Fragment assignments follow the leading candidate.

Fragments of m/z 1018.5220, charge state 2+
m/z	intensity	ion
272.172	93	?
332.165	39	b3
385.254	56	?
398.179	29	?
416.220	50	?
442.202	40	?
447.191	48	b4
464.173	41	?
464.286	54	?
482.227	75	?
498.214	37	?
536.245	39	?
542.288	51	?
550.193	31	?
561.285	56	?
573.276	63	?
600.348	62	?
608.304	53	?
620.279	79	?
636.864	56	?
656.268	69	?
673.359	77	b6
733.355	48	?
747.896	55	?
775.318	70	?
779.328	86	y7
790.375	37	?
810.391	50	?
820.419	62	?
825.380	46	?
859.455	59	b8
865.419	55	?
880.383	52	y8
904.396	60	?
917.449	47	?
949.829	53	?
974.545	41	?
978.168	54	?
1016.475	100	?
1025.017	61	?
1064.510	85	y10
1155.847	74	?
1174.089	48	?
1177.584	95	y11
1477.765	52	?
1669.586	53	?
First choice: M[Oxidation]LADILSVLALTMSAEGER, probability 90%
PTMs: oxidation on M1; Calculated monoisotopic mass: 2035.0330 Da; Backbone bonds with an ion: 7 of 18; Neutral mass: 2035.029 Da

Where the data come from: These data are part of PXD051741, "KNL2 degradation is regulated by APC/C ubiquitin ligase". The analysed material came from Arabidopsis thaliana. Recorded for this sample: extract: IgG bead affinity purification, in-gel tryptic digest. Proteins were cut into peptides with trypsin. Mass spectrometer used: maXis.